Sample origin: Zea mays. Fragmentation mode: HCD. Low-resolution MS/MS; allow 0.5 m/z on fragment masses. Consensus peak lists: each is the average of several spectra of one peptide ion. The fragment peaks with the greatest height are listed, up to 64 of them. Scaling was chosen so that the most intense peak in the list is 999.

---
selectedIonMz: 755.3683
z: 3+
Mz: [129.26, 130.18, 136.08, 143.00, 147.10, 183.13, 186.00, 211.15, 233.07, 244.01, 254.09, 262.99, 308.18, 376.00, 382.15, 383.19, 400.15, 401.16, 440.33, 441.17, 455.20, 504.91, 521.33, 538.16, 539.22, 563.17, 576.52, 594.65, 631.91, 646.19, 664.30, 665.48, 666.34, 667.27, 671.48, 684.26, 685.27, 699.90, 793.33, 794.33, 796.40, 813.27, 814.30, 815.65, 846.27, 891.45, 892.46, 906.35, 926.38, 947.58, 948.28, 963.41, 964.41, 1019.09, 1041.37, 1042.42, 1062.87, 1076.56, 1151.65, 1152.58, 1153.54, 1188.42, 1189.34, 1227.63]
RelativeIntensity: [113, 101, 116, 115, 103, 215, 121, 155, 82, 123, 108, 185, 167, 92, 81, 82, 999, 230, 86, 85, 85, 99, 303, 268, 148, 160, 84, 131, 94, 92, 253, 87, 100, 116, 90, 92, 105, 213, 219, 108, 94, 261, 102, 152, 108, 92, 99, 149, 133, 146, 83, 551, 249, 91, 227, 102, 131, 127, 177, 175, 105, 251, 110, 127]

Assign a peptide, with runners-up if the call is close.
IGHFDNEIDM[+15.9949]LGLETYPGVK
Probability: 99%
Alternatives: none

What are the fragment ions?
- y1, 147.10
- y4, 400.15
- y5, 563.17
- y6, 664.30
- y7, 793.33
- y8, 906.35
- y9, 963.41
- y10, 1076.56
- b3, 308.18
- b4, 455.20
- b6, 684.26
- b7, 813.27
- b8, 926.38
- b9, 1041.37
- b9 2+, 521.33
- b10, 1188.42
- b10 2+, 594.65
- y4-H2O, 382.15
- y4-NH3, 383.19
- a2, 143.00
- imm. Y, 136.08
- y4 isotope, 401.16
- y6 isotope, 665.48
- y7 isotope, 794.33
- b7 isotope, 814.30
- y9 isotope, 964.41
- b9 isotope, 1042.42
- b10 isotope, 1189.34